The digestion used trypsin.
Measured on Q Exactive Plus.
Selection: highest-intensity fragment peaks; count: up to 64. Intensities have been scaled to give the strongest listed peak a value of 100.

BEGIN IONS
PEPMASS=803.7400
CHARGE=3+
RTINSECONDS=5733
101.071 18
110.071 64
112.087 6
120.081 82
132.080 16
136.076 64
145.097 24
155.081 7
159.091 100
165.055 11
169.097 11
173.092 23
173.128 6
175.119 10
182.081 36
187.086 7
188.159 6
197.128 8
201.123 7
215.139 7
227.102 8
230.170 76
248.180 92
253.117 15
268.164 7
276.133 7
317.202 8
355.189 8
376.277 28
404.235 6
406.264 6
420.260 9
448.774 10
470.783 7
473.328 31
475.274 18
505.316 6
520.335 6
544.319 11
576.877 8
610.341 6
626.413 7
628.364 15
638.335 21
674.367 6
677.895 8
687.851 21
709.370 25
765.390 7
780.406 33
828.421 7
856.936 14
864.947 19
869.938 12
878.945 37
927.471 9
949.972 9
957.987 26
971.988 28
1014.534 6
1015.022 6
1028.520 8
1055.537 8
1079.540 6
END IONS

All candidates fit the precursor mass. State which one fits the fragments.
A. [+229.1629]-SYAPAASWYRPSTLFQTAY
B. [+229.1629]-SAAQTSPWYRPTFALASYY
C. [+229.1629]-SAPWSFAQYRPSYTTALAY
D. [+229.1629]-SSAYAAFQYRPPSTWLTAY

Result: D, [+229.1629]-SSAYAAFQYRPPSTWLTAY.

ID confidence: 99%
Assigned peaks: 182.081 = y1; 253.117 = y2; 317.202 = b1; 404.235 = b2; 475.274 = b3; 638.335 = b4; 709.370 = b5; 780.406 = b6; 927.471 = b7; 1055.537 = b8; 687.851 = b10^2; 828.421 = b13^2; 878.945 = b14^2; 971.988 = b15^2; 1028.520 = b16^2; 869.938 = b14-H2O^2; 610.341 = a4; 145.097 = int(TA-CO); 155.081 = int(TA-H2O); 173.092 = int(TA); 197.128 = int(LT-H2O); 215.139 = int(LT); 276.133 = int(FQ); 101.071 = imm. Q; 112.087 = imm. R-NH3; 120.081 = imm. F; 136.076 = imm. Y; 159.091 = imm. W; 230.170 = intact tag